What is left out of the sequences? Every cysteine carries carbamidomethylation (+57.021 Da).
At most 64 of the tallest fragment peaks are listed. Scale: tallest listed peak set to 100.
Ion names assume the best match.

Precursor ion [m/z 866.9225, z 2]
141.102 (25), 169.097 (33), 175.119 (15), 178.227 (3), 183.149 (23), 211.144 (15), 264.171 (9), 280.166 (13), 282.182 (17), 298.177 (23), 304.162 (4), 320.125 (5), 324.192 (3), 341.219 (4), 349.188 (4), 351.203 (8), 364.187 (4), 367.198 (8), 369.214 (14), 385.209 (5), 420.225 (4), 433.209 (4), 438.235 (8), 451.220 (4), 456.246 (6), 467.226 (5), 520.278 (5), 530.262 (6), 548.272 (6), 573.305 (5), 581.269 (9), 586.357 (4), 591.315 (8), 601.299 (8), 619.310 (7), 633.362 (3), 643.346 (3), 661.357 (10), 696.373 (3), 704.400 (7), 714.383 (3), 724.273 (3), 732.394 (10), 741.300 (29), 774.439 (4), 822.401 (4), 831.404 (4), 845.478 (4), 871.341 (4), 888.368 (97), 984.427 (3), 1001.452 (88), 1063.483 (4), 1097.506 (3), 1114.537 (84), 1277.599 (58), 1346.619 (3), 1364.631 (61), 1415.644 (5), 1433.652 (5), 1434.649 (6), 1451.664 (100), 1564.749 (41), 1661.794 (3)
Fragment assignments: 141.102: a2+, 169.097: b2+, 175.119: y1+, 183.149: int PL-CO, 211.144: int PL, 264.171: b3-H2O+, 280.166: int PLS-H2O, 282.182: b3+, 298.177: int PLS, 304.162: y2+, 341.219: a4+, 351.203: b4-H2O+, 364.187: int SYL, 369.214: b4+, 385.209: int PLSS, 438.235: b5-H2O+, 451.220: int LSSY, 456.246: b5+, 467.226: y3+, 548.272: int PLSSY, 581.269: y4+, 591.315: a6+, 601.299: b6-H2O+, 619.310: b6+, 661.357: int PLSSYL, 704.400: a7+, 714.383: b7-H2O+, 724.273: y5-NH3+, 732.394: b7+, 741.300: y5+, 822.401: y13-H2O++, 831.404: y13++, 845.478: b8+, 871.341: y6-NH3+, 888.368: y6+, 984.427: y7-NH3+, 1001.452: y7+, 1097.506: y8-NH3+, 1114.537: y8+, 1277.599: y9+, 1346.619: y10-H2O+, 1364.631: y10+, 1433.652: y11-H2O+, 1434.649: y11-NH3+, 1451.664: y11+, 1564.749: y12+, 1661.794: y13+
Proposed sequence: APLSSYLIFCNYER (prob. 0.99)
Mods: only the fixed ones
Chemical formula: C79H117N19O23S
Calculated monoisotopic mass: 1731.8290 Da
Mass error: +0.8 ppm
Matched intensity: 93%
Cleavages seen: 13 of 13

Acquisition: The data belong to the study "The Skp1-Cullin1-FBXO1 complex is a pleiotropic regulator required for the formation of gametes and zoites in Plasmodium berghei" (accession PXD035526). Sample origin: Plasmodium berghei anka. The sample: strain: ANKA; extract: anti-HA co-immunoprecipitation.